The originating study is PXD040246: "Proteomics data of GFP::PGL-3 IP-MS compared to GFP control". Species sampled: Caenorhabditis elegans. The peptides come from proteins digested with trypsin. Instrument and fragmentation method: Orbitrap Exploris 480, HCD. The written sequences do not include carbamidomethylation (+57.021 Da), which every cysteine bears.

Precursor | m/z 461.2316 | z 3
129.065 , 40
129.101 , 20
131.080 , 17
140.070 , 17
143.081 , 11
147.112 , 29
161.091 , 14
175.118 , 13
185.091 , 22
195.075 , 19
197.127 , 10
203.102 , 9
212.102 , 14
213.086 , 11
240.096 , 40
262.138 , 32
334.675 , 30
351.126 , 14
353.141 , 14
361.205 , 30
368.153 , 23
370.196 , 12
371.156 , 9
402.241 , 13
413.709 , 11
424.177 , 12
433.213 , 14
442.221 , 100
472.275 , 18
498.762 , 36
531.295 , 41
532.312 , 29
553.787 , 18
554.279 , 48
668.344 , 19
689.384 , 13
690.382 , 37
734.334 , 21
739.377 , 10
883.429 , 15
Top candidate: EQQLGSAHEVQR (confidence 99%)
Elemental formula: C56H92N20O21
Precursor mass error: -1.2 ppm
Intensity explained: 44%
Cleavages seen: 7 of 11
Source protein: Spectrin alpha chain (spc-1, Q21408)
Protein's organism: Caenorhabditis elegans
Peak assignments: y(1) = 175.118 | y(3) = 402.241 | y(5) = 668.344 | y(5)++ = 334.675 | y(6) = 739.377 | y(6)++ = 370.196 | y(7)++ = 413.709 | y(8) = 883.429 | y(8)++ = 442.221 | y(9)++ = 498.762 | y(8)-H2O++ = 433.213 | y(10)-H2O++ = 553.787 | y(10)-NH3++ = 554.279 | b(2)-H2O = 240.096 | b(3)-H2O = 368.153